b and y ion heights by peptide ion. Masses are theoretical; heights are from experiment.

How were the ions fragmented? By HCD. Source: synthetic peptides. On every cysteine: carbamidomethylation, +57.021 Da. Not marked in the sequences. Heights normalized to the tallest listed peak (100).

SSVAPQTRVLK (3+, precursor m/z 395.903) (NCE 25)
147.113 5 y1
175.071 15 b2
260.197 1 y2
274.140 3 b3
372.740 1 y6(2+)
421.266 100 y7(2+)
456.785 65 y8(2+)
506.319 38 y9(2+)
549.835 12 y10(2+)
616.414 4 y5
744.473 5 y6
841.525 12 y7
912.562 2 y8

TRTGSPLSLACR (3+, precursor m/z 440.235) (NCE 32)
175.119 11 y1
252.132 3 b5(2+)
260.139 1 y4(2+)
300.659 43 b6(2+)
335.150 10 y2
357.201 2 b7(2+)
400.717 5 b8(2+)
406.187 54 y3
416.225 3 b4
503.257 90 b5
519.271 28 y4
606.303 100 y5
713.394 15 b7
719.387 8 y6
800.426 8 b8

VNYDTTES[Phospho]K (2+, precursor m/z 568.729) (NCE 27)
147.113 2 y1
214.119 100 b2
314.111 6 y2
377.182 10 b3
443.154 2 y3
462.173 4 y7(2+)
492.209 5 b4
519.195 5 y8(2+)
544.201 11 y4
593.257 1 b5
645.249 27 y5
760.276 42 y6
923.339 98 y7
1037.382 36 y8

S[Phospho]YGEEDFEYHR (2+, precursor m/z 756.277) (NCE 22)
175.119 21 y1
312.178 24 y2
331.069 7 b2
388.090 7 b3
475.241 28 y3
517.133 8 b4
562.736 16 y8(2+)
591.247 100 y9(2+)
604.284 22 y4
646.176 3 b5
672.778 57 y10(2+)
751.352 40 y5
761.203 3 b6
866.379 47 y6
995.422 51 y7
1124.464 31 y8
1181.486 28 y9
1337.436 7 b10

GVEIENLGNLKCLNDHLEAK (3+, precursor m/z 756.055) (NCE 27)
147.113 2 y1
157.097 33 b2
218.150 7 y2
286.140 29 b3
347.193 3 y3
399.224 5 b4
460.277 1 y4
528.266 3 b5
550.264 2 y9(2+)
597.336 6 y5
614.311 3 y10(2+)
642.309 1 b6
670.853 2 y11(2+)
727.875 3 y12(2+)
755.393 3 b7
756.385 100 y13(2+)
812.927 10 y14(2+)
826.405 6 y7
869.949 31 y15(2+)
926.458 16 b9
934.470 49 y16(2+)
939.489 3 y8
991.012 37 y17(2+)
1025.007 3 b18(2+)
1055.533 33 y18(2+)
1060.526 1 b19(2+)
1099.520 4 y9
1227.615 3 y10

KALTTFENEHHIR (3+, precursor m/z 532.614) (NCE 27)
175.119 15 y1
200.139 9 b2
281.664 10 y4(2+)
288.203 7 y2
313.223 4 b3
346.185 3 y5(2+)
403.207 10 y6(2+)
414.271 3 b4
425.262 19 y3
467.728 4 y7(2+)
541.262 13 y8(2+)
562.321 16 y4
586.291 6 b10(2+)
591.786 25 y9(2+)
642.310 48 y10(2+)
654.820 4 b11(2+)
662.387 3 b6
691.363 4 y5
698.852 76 y11(2+)
711.362 3 b12(2+)
734.371 100 y12(2+)
791.430 4 b7
805.406 10 y6
905.473 1 b8
934.449 6 y7
1034.515 6 b9
1081.517 7 y8
1182.565 4 y9
1283.613 1 y10

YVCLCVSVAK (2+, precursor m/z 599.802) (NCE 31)
147.113 6 y1
218.150 6 y2
263.139 19 b2
317.218 4 y3
404.250 17 y4
423.170 12 b3
468.736 12 y8(2+)
503.319 8 y5
518.270 3 y9(2+)
663.349 37 y6
776.433 29 y7
936.464 100 y8
1035.533 9 y9

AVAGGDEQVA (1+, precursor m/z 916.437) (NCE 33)
171.113 37 b2
242.150 24 b3
299.171 51 b4
317.182 20 y3
356.193 12 b5
471.220 48 b6
600.262 64 b7
728.321 100 b8
827.389 19 b9